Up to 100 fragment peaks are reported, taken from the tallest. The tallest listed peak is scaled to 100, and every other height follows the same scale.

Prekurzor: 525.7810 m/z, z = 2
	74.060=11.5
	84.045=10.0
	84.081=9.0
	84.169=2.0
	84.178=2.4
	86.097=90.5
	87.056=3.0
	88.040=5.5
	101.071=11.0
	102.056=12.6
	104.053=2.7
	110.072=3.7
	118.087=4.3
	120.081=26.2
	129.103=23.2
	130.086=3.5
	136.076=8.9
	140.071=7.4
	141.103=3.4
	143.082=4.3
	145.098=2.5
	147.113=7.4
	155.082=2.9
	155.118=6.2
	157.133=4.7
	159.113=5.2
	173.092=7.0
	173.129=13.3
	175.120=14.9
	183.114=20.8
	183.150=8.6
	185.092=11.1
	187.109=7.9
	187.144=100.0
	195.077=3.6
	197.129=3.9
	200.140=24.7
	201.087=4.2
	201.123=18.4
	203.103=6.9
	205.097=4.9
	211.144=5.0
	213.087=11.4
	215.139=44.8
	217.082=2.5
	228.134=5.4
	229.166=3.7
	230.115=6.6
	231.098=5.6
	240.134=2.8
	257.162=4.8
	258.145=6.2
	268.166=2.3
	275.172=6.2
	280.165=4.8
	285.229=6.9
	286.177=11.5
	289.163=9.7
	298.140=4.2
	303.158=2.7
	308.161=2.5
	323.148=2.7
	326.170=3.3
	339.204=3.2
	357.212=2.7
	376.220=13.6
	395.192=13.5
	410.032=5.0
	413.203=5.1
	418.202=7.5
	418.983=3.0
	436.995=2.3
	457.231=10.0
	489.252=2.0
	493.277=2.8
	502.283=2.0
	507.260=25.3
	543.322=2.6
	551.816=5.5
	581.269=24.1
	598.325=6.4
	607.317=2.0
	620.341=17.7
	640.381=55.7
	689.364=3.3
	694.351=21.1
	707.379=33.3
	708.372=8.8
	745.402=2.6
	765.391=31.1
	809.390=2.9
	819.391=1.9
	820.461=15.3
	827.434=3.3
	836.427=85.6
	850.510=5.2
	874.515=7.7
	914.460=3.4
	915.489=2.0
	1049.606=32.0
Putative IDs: {"TLAALYENR": 0.99}
Mods: none
Intensity explained: 44%
Cleavages seen: 7 of 8
Stretches of unproven order: T1-L2
What each peak is: 74.060 [a1] | 84.045 [immonium E-H2O] | 86.097 [immonium L/I] | 87.056 [immonium N] | 102.056 [immonium E] | 136.076 [immonium Y] | 143.082 [internal AA] | 175.120 [y1] | 187.144 [a2] | 197.129 [b2-H2O] | 215.139 [b2] | 268.166 [b3-H2O] | 286.177 [b3] | 289.163 [y2] | 339.204 [b4-H2O] | 357.212 [b4] | 418.202 [y3] | 581.269 [y4] | 694.351 [y5] | 765.391 [y6] | 836.427 [y7]

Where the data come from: Derived from Homo sapiens. The sample: extract: MHC class I immunoprecipitated peptides. Data were acquired on peptides that had not been treated with a protease. The instrument in this experiment was orbitrap.